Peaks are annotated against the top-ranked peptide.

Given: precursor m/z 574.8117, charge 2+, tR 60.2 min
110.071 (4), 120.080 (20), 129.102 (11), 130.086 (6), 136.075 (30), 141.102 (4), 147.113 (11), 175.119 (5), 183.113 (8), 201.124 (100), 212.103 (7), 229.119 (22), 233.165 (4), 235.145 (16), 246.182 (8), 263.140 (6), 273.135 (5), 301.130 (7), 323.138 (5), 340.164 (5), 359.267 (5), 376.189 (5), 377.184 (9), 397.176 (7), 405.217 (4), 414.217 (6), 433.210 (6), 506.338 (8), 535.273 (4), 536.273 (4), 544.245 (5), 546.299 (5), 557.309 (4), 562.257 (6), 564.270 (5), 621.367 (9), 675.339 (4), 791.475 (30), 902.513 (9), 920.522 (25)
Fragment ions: y1+ +K 147.113, y2+ +V 246.182, y3+ +I 359.267, y4+ +F 506.338, y5+ +D 621.367, y7+ +GL 791.475, y8+ +E 920.522, b2+ +DL 229.119, y1-H2O+ 129.102, y1-NH3+ 130.086, y8-H2O+ 902.513, b4-H2O+ 397.176, a2+ 201.124, internal-LDF 376.189, internal-GLDF 433.210, F immonium 120.080
Proposed sequence: DLEGLDFIVK
Confidence in the match: very high, 99%
Next best: none close
Modified residues: none
Formula: C53H85N11O17
Calculated monoisotopic mass: 1147.6125 Da
Precursor mass error: -3.2 ppm
Cleavages seen: 7 of 9
Stretches of unproven order: D1-L2, G4-L5

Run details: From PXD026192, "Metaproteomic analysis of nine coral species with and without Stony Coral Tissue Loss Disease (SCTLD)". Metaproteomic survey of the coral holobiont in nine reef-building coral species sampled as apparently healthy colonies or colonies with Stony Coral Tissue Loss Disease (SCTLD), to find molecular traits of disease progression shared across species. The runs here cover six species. Conditions of this sample: organism: Meandrina meandrites; material: coral nubbin (tissue with skeleton). The peptides result from digestion with trypsin. MS instrument: Orbitrap Fusion Lumos.